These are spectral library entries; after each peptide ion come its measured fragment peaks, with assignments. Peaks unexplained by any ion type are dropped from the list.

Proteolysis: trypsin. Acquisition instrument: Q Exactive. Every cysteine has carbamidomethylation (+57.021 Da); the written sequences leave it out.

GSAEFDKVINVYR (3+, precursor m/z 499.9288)
1. mz 117.066 abund 11 (a2)
2. mz 120.081 abund 13 (immonium F)
3. mz 127.050 abund 3 (b2-H2O)
4. mz 136.076 abund 25 (immonium Y)
5. mz 145.061 abund 9 (b2)
6. mz 159.077 abund 4 (int SA)
7. mz 173.092 abund 11 (int AE-CO)
8. mz 175.119 abund 15 (y1)
9. mz 201.087 abund 13 (int AE)
10. mz 228.135 abund 3 (int IN)
11. mz 244.130 abund 9 (int DK)
12. mz 263.103 abund 3 (int FD)
13. mz 321.156 abund 7 (y2-NH3)
14. mz 327.203 abund 3 (int VIN)
15. mz 338.183 abund 13 (y2)
16. mz 391.197 abund 4 (int FDK)
17. mz 437.252 abund 13 (y3)
18. mz 490.267 abund 9 (int FDKV)
19. mz 534.267 abund 7 (y4-NH3)
20. mz 551.295 abund 57 (y4)
21. mz 647.353 abund 3 (y5-NH3)
22. mz 664.379 abund 100 (y5)
23. mz 763.448 abund 76 (y6)
24. mz 816.390 abund 3 (b8-H2O)
25. mz 834.397 abund 11 (b8)
26. mz 891.542 abund 38 (y7)
27. mz 1006.570 abund 28 (y8)
28. mz 1153.637 abund 19 (y9)
29. mz 1264.671 abund 13 (y10-H2O)
30. mz 1282.680 abund 5 (y10)
31. mz 1353.722 abund 11 (y11)
Assignment confidence: secure, 99%

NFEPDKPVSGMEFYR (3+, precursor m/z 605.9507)
1. mz 102.055 abund 9 (immonium E)
2. mz 120.081 abund 50 (immonium F)
3. mz 136.075 abund 12 (immonium Y)
4. mz 158.092 abund 3 (y1-NH3)
5. mz 159.112 abund 14 (int VS-CO)
6. mz 169.133 abund 9 (int PV-CO)
7. mz 175.118 abund 13 (y1)
8. mz 185.091 abund 4 (int PD-CO)
9. mz 187.108 abund 6 (int VS)
10. mz 197.128 abund 4 (int PV)
11. mz 213.086 abund 8 (int PD)
12. mz 234.123 abund 43 (a2)
13. mz 244.129 abund 11 (int DK)
14. mz 245.092 abund 12 (b2-NH3)
15. mz 262.117 abund 11 (b2)
16. mz 321.154 abund 4 (y2-NH3)
17. mz 338.181 abund 4 (y2)
18. mz 341.181 abund 13 (int PDK)
19. mz 374.133 abund 2 (b3-NH3)
20. mz 391.161 abund 5 (b3)
21. mz 468.221 abund 2 (y3-NH3)
22. mz 485.251 abund 10 (y3)
23. mz 614.288 abund 10 (y4)
24. mz 802.348 abund 13 (y6)
25. mz 871.369 abund 2 (y7-H2O)
26. mz 889.384 abund 34 (y7)
27. mz 988.447 abund 13 (y8)
28. mz 1068.480 abund 2 (y9-NH3)
29. mz 1085.505 abund 100 (y9)
30. mz 1213.600 abund 5 (y10)
31. mz 1536.707 abund 2 (y13-H2O)
Assignment confidence: secure, 99%

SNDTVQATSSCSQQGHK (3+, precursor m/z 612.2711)
1. mz 185.056 abund 11 (b2-NH3)
2. mz 195.087 abund 8 (int GH)
3. mz 202.082 abund 38 (b2)
4. mz 317.110 abund 14 (b3)
5. mz 341.194 abund 12 (y3)
6. mz 400.147 abund 13 (b4-H2O)
7. mz 401.134 abund 10 (b4-NH3)
8. mz 418.155 abund 12 (b4)
9. mz 650.782 abund 19 (y12-H2O 2+)
10. mz 684.345 abund 56 (y6)
11. mz 931.410 abund 30 (y8)
12. mz 1018.436 abund 77 (y9)
13. mz 1119.486 abund 100 (y10)
14. mz 1190.522 abund 47 (y11)
Assignment confidence: secure, 99%